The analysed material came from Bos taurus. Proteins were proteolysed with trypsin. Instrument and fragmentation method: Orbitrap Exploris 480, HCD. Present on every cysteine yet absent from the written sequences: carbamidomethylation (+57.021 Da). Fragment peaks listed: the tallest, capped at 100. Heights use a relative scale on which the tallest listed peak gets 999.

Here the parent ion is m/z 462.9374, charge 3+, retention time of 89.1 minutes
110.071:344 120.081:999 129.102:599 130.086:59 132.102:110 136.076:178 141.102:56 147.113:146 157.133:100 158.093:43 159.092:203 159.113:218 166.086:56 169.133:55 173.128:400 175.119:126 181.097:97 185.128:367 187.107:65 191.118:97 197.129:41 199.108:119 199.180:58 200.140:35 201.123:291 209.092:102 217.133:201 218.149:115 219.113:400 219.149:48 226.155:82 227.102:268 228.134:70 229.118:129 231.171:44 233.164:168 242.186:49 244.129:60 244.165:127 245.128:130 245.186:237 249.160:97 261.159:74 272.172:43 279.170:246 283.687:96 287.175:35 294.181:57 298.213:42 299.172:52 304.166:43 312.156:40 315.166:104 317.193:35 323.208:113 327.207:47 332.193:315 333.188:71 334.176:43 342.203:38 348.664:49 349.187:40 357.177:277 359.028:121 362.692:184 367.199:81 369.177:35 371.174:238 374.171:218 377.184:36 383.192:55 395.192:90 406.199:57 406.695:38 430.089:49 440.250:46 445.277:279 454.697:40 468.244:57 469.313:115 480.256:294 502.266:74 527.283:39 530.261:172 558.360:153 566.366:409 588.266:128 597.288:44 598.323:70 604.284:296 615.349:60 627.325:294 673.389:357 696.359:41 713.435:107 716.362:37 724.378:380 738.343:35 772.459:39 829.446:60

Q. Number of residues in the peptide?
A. The peptide is 12 residues long.

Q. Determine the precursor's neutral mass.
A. By the relation M = (m/z − 1.00728) × 3, M is 1385.790 Da.

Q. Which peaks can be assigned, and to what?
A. 147.113 y(1) +K | 218.149 y(2) +A | 332.193 y(3) +N | 445.277 y(4) +I | 558.360 y(5) +I | 673.389 y(6) +D | 772.459 y(7) +V | 242.186 b(2) +LK | 615.349 b(5) +PEF | 829.446 b(7) +VD | 129.102 y(1)-H2O | 130.086 y(1)-NH3 | 200.140 y(2)-H2O | 201.123 y(2)-NH3 | 315.166 y(3)-NH3 | 598.323 b(5)-NH3 | 299.172 b(5)-H2O²⁺ | 342.203 internal DII | 374.171 internal PEF | 502.266 internal KPEF | 588.266 internal PEFVD | 120.081 F immonium

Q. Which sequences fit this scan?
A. {"LKPEFVDIINAK": "very strong, 99%"}